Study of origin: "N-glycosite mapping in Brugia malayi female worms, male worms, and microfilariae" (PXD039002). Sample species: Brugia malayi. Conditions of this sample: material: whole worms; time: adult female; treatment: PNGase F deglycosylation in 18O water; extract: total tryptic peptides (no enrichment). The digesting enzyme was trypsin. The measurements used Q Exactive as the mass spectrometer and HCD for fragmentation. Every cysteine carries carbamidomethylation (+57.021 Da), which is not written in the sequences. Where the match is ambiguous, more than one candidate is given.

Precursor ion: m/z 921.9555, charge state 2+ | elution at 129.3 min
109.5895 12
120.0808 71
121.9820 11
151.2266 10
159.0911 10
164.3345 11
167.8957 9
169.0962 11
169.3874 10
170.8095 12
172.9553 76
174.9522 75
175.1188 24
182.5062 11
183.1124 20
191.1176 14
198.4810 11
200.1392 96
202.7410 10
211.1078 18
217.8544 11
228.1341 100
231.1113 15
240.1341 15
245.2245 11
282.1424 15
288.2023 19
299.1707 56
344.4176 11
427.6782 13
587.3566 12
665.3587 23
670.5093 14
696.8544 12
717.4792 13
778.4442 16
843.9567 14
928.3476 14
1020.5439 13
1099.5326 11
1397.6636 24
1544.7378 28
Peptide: NLAFDDFQNLFTELR
Estimated probability: 99%
Precursor error: +0.9 ppm | Explained intensity: 51% | Stretches of unproven order: N1-L2, D5-F7, Q8-N9, F11-E13
Explained peaks: 120.0808 -> imm. F; 175.1188 -> y1; 200.1392 -> a2; 211.1078 -> b2-NH3; 228.1341 -> b2; 282.1424 -> b3-NH3; 288.2023 -> y2; 299.1707 -> b3; 665.3587 -> y5; 778.4442 -> y6; 1020.5439 -> y8; 1397.6636 -> y11; 1544.7378 -> y12